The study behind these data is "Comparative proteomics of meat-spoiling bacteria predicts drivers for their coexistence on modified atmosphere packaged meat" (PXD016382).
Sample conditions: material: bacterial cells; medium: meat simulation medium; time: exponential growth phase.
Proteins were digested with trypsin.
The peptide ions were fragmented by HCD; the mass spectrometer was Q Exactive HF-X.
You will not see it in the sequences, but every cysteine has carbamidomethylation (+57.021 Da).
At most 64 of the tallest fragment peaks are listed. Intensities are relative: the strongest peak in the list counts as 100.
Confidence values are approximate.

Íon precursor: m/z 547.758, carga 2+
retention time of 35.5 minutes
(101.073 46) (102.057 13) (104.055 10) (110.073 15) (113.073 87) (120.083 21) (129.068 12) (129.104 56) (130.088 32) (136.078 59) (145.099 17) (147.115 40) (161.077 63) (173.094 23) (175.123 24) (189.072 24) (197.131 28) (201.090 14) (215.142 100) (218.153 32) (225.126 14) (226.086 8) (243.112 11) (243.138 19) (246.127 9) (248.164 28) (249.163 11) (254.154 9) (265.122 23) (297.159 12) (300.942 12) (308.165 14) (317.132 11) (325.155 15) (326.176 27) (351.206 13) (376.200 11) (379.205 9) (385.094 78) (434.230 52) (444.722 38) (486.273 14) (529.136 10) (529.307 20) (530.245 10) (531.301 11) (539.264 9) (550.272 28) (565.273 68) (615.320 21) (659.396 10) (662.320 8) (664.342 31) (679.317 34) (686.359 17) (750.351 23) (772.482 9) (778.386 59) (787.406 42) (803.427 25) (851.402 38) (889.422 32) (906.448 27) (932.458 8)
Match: GMQNVMSEAK - confident, 99%
Formula: C43H75N13O16S2 | Calculated monoisotopic mass: 1093.4896 Da | Intensity explained: 38% | Bonds covered: 7 of 9 | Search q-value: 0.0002 | Protein match: Ribosome biogenesis GTPase A (ylqF, A0AAW9JY83) | Position in protein: 92-101 | Observed mass: 1093.501 Da | Residues whose order the peaks leave open: G1-M2, S7-E8
What each peak is:
101.073: imm. Q
102.057: imm. E
104.055: imm. M
129.104: y1-18
130.088: y1-17
147.115: y1
161.077: a2
189.072: b2
218.153: y2
317.132: b3
434.230: y4
444.722: y8-18^2+
530.245: b5
565.273: y5
664.342: y6
778.386: y7
889.422: y8-17
906.448: y8